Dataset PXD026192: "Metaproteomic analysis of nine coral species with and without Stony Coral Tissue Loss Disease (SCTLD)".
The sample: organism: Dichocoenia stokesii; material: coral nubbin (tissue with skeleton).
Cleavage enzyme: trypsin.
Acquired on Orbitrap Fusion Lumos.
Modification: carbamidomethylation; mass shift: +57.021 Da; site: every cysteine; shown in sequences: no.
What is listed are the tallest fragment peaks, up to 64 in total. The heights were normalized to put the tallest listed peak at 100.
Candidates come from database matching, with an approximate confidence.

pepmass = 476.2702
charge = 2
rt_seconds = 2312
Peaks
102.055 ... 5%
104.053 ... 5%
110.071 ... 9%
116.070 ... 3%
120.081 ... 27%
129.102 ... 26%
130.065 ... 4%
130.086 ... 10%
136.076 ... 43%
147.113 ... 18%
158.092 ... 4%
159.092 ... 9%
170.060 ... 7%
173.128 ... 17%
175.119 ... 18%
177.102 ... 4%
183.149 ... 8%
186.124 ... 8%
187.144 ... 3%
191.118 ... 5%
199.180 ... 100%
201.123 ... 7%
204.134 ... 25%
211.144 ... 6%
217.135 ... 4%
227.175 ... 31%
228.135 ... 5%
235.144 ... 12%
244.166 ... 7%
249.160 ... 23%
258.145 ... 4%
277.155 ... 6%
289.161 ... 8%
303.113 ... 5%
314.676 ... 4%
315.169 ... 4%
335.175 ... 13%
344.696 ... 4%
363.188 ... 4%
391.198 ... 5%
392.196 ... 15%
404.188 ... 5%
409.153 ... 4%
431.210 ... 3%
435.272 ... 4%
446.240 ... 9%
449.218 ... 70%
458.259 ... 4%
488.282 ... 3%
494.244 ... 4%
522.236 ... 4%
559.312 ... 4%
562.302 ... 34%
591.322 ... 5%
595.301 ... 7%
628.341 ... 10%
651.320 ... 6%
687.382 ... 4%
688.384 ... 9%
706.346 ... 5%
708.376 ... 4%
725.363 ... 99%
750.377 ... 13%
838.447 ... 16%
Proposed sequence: IIYIGGMGK (99%)
PTMs: none; Theoretical neutral mass: 950.5259 Da; Matched intensity: 66%; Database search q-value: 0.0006; Observed mass: 950.526 Da; Residues the ladder does not order: none
Interpreted peaks: 104.05 (imm M); 129.10 (y1-H2O); 130.09 (y1-NH3); 136.08 (imm Y); 147.11 (y1); 186.12 (y2-H2O); 199.18 (a2); 204.13 (y2); 227.18 (b2); 228.14 (int. IGG); 249.16 (int. IY-CO); 277.16 (int. IY); 303.11 (int. GGMG); 335.18 (y3); 363.19 (y7 2+); 391.20 (int. YIGG); 392.20 (y4); 449.22 (y5); 562.30 (y6); 725.36 (y7); 838.45 (y8)